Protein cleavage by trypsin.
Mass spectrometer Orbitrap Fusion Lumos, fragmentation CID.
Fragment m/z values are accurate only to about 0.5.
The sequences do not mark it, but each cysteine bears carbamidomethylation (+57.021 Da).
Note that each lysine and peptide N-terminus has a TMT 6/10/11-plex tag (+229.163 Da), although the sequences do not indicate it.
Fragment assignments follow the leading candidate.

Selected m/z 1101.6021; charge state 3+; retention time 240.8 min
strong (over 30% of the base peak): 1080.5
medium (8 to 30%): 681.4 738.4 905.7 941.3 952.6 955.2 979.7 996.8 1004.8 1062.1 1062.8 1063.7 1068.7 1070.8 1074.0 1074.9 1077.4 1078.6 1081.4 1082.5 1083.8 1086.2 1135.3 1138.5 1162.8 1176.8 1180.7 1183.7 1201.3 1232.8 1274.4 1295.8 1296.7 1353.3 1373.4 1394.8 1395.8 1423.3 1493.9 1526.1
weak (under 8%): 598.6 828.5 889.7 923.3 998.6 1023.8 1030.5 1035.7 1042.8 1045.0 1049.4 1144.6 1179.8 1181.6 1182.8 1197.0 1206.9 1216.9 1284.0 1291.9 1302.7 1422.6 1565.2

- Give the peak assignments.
  y7 (681.4); y8 (738.4); y10 (952.6); y12 (1180.7); y13 (1295.8); y14 (1394.8); y15 (1493.9); y17²⁺ (889.7); y26²⁺ (1353.3); b4 (598.6); b8 (996.8); b13 (1526.1); b15²⁺ (905.7); b16²⁺ (955.2); b17²⁺ (1004.8); b18²⁺ (1062.1); b21²⁺ (1232.8); b11-H2O (1291.9); b22-H2O²⁺ (1274.4); y12 iso1 (1181.6); y14 iso1 (1395.8)

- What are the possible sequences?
  VIGVLVADLSLTDM(+15.99)HVVDVELTGPPGPTGR (0.99)

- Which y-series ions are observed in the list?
  y7, y8, y10, y12, y13, y14, y15, y17 and y26.

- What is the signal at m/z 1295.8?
  The peak at m/z 1295.8 is y13: the last 13 residues (DVELTGPPGPTGR), charge 1+.

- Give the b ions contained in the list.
  b4, b8, b13, b15, b16, b17, b18 and b21.